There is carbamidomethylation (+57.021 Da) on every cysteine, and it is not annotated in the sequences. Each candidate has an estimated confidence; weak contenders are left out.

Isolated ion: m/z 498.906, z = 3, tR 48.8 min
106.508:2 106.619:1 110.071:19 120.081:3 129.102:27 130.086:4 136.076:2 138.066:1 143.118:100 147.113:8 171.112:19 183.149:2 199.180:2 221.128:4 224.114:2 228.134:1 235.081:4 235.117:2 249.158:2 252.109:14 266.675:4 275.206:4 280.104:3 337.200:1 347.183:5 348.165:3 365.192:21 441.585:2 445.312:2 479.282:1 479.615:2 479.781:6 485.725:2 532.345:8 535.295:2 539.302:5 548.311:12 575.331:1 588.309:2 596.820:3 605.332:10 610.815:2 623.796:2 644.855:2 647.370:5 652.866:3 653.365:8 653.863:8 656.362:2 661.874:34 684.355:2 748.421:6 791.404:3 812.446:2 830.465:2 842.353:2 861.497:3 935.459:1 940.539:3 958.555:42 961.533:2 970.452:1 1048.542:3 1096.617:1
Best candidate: TFYLKGDTDGYSK [very likely, 90%]
Mods: none
Monoisotopic mass: 1493.7038 Da
Cleavages seen: 4 of 12
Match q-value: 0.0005
Precursor neutral mass: 1493.696 Da
Order taken from the database: T1-F2, Y3-L4, G6-S12
Identified fragments: [(129.10, "y1-H2O+"), (653.37, "b5+"), (147.11, "y1+"), (347.18, "b6-NH3++"), (221.13, "a2+"), (130.09, "y1-NH3+"), (120.08, "imm F"), (485.73, "y9++"), (136.08, "imm Y"), (623.80, "y11++"), (842.35, "y8+"), (970.45, "y9+")]
Looks chimeric with: GLLNHPLTDSGLKK (3+, m/z 498.29): b2+ 171.11, y2+ 275.21, y4+ 445.31, y5+ 532.35, b5+ 535.30, y6+ 647.37, y7+ 748.42, y8+ 861.50, y9+ 958.56, b10+ 1048.54

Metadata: Enzymatic digestion was performed using trypsin. Instrument: Orbitrap Exploris 480 (fragmentation by HCD).